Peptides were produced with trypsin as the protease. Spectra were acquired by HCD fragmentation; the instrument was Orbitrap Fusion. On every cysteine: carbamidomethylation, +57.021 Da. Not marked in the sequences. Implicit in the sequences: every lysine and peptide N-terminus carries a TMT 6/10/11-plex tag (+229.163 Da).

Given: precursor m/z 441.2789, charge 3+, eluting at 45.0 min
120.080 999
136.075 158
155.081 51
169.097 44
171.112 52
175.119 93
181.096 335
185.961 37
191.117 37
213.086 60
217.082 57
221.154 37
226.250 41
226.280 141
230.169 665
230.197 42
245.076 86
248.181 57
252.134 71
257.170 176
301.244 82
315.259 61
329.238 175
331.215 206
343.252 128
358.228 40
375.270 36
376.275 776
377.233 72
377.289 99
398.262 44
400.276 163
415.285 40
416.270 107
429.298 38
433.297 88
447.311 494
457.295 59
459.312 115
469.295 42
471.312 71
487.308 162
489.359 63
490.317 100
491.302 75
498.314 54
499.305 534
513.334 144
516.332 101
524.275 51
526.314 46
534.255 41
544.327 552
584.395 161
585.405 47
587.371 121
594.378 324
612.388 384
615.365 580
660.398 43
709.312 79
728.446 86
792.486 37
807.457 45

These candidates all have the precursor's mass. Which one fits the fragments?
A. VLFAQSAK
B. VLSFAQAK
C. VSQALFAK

VSQALFAK, choice C.

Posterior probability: 0.99
Explained peaks: y1+ (376.275); y2+ (447.311); y3+ (594.378); b1+ (329.238); b2+ (416.270); b3+ (544.327); b4+ (615.365); b5+ (728.446); y2-H2O+ (429.298); b2-H2O+ (398.262); b3-H2O+ (526.314); a1+ (301.244); a3+ (516.332); a4+ (587.371); immonium F (120.080); cleaved tag (230.169)